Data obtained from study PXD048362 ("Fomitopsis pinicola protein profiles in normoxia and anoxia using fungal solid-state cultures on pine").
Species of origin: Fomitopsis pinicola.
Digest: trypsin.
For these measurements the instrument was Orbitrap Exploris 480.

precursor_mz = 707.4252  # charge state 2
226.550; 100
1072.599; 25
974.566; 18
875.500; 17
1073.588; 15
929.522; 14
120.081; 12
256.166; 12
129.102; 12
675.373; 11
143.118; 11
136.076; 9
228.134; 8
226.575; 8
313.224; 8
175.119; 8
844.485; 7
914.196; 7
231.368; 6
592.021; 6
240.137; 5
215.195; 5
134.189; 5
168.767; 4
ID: ALAALVTVAGTAISR, probability 0.90
Modified residues: none
Molecular formula: C62H112N18O19
Calculated mass: 1412.8351 Da
Error: +0.5 ppm
From protein: TOG domain-containing protein (FOMPIDRAFT_128315, S8DZQ3)
Measured neutral mass: 1412.836 Da
Peak annotations: 175.12 = y1 +R; 675.37 = y7; 875.50 = y9 +TV; 974.57 = y10 +V; 256.17 = b3 +ALA